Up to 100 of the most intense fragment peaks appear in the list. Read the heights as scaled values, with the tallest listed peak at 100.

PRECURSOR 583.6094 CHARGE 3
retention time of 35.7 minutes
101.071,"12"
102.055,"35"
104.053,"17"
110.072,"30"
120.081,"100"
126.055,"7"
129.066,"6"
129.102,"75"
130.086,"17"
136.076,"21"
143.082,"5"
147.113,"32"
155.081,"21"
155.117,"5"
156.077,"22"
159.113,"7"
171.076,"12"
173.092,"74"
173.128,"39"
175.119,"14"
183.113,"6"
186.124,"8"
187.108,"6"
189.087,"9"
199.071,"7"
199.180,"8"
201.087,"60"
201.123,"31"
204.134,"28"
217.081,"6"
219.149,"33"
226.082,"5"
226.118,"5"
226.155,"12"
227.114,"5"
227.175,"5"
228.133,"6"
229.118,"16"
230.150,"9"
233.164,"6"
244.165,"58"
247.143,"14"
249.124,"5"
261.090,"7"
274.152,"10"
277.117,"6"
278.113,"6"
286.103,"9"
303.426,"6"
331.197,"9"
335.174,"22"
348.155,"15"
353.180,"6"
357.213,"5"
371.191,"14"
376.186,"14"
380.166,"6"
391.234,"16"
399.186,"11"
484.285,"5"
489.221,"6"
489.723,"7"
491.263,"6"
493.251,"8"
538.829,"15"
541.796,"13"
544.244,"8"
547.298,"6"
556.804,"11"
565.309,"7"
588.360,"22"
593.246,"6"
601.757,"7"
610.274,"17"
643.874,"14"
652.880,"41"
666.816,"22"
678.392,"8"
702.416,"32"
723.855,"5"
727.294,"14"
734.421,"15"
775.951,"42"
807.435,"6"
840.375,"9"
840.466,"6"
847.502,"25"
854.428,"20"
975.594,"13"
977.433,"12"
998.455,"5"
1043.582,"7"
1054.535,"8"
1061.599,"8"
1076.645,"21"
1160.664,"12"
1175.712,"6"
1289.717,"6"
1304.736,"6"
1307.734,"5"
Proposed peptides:
#1 ESSLLNQHIC(+119.00)AVMGK (confidence 85%)
#2 none of these (confidence 15%)
Elemental formula: C71H121N21O24S3
Theoretical neutral mass: 1747.8055 Da
Share of listed intensity explained: 28%
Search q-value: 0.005
Precursor neutral mass: 1747.806 Da
Peak identities: immonium Q (101.071), a1 (102.055), immonium M (104.053), immonium H (110.072), y1-H2O (129.102), y1-NH3 (130.086), y1 (147.113), y2-H2O (186.124), y2-NH3 (187.108), a2 (189.087), b2-H2O (199.071), y2 (204.134), b2 (217.081), b3-H2O (286.103), y3 (335.174), NQH internal (380.166), b4-H2O (399.186), y8^2 (489.221), y8^2 isotope (489.723), LNQH internal (493.251), y10-NH3^2 (601.757), y10^2 (610.274), y11^2 (666.816), y6 (727.294), y7 (840.375), y8 (977.433)

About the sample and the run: Peptides were generated by digestion with trypsin. The data come from Q Exactive HF-X.